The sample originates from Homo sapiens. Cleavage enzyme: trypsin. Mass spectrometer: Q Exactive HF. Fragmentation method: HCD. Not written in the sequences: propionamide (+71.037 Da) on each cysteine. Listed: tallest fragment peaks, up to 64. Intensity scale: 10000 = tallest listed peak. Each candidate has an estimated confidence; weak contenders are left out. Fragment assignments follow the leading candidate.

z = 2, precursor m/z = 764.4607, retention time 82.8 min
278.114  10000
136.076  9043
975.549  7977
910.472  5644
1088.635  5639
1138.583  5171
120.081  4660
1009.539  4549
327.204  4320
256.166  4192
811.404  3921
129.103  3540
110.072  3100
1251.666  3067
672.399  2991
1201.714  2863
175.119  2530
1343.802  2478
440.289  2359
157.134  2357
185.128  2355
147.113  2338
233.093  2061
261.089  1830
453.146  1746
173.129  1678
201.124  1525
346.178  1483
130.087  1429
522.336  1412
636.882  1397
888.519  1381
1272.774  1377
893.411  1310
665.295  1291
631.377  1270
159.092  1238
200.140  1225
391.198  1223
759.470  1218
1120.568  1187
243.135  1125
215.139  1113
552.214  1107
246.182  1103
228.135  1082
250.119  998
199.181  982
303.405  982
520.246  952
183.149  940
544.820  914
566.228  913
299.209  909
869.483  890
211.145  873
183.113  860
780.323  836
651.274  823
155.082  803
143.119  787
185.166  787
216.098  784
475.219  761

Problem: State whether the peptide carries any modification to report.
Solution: No, none to report.

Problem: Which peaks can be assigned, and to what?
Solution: {"157.134": "a2", "175.119": "y1", "185.128": "b2", "256.166": "b3", "299.209": "a4", "327.204": "b4", "440.289": "b5", "544.820": "y9++", "631.377": "y5", "636.882": "y11++", "672.399": "y12++", "759.470": "y6", "888.519": "y7", "975.549": "y8", "1088.635": "y9", "1201.714": "y10", "1343.802": "y12"}

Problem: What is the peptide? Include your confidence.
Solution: AIAALISEKLETLR (confident)

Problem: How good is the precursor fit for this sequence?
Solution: Error +2.4 ppm vs. calculated m/z 764.4589.